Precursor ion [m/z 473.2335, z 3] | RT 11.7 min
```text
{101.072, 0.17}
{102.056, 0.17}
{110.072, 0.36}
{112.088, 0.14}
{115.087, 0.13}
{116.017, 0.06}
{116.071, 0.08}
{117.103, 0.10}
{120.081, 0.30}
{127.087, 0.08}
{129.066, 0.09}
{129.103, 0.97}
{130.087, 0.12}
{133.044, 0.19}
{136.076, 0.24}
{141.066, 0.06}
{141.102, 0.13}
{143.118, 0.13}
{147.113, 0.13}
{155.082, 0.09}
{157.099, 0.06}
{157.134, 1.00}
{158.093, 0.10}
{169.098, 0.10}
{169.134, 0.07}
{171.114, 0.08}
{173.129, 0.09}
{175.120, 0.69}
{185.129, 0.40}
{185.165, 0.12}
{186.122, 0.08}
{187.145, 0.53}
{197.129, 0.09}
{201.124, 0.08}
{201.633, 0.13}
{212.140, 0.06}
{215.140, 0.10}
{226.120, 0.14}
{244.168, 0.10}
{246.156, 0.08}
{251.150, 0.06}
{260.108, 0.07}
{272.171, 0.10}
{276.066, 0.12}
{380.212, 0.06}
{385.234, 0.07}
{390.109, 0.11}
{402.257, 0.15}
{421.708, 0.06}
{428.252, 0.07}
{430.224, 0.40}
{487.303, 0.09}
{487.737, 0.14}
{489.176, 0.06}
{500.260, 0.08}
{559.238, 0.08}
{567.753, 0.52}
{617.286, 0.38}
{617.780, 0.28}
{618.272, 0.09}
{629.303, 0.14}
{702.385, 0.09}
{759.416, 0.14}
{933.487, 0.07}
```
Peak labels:
175.120: y1+
402.257: y3+
201.633: y3++
430.224: y7++
487.737: y8++
567.753: y9++
617.286: y10++
185.129: b2+
158.093: y1-NH3+
385.234: y3-NH3+
500.260: y4-NH3+
629.303: y5-NH3+
421.708: y7-NH3++
559.238: y9-NH3++
157.134: a2+
390.109: internal-C(cam)DN
489.176: internal-VC(cam)DN
102.056: immonium E
112.088: immonium R-NH3
133.044: immonium C(cam)
Candidate sequences:
1. ALVC(cam)DNVEDARR, secure
Modified residues: carbamidomethylation on C4
Calculated monoisotopic mass: 1416.6780 Da
Precursor error: +0.5 ppm
Bond coverage: 6 of 11
Protein match: Structural maintenance of chromosomes protein 1A (SMC1A, Q14683)
Position in protein: 616-627
Species: Homo sapiens
Measured neutral mass: 1416.679 Da
Order taken from the database: A1-L2, N6-D9, A10-R11

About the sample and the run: Material from Homo sapiens was analysed. Sample conditions: material: peripheral blood mononuclear cells; treatment: inflammatory stimulation plus dexamethasone; extract: nuclear proteins; method: Q Exactive LC-MS/MS. Fragmentation: HCD.